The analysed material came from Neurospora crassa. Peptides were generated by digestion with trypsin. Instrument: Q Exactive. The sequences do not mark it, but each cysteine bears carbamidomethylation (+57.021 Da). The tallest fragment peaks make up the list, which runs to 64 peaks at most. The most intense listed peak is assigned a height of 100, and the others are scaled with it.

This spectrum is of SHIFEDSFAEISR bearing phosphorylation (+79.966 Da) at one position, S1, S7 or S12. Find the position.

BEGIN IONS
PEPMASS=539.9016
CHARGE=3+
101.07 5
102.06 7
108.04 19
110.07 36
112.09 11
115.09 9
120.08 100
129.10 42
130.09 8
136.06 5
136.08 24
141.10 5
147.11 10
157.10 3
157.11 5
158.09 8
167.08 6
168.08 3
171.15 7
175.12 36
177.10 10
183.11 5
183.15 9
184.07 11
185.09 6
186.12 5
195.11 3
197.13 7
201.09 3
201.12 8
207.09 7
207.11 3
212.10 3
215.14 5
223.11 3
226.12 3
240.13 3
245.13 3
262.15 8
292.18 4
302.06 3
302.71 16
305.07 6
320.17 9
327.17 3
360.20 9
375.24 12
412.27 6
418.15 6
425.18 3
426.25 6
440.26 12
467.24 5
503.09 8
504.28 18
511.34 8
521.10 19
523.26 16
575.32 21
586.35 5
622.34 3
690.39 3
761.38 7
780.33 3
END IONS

Checked against b2 at 305.07 and b3 at 418.15: S1 fits, no fit for S7. The ions y3 at 375.24, y4 at 504.28 and y5 at 575.32 fit S1 and not S12. The site is S1, that is, S(ph)HIFEDSFAEISR.

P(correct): 0.99
Labelled peaks:
mz,ion
102.06,imm(E)
110.07,imm(H)
112.09,imm(R-NH3)
120.08,imm(F)
157.11,y1-H2O
158.09,y1-NH3
175.12,y1
183.11,internal IS-H2O
201.09,internal AE
201.12,internal IS
207.09,b2-H3PO4
245.13,y2-NH3
262.15,y2
305.07,b2
320.17,b3-H3PO4
375.24,y3
418.15,b3
467.24,b4-H3PO4
504.28,y4
575.32,y5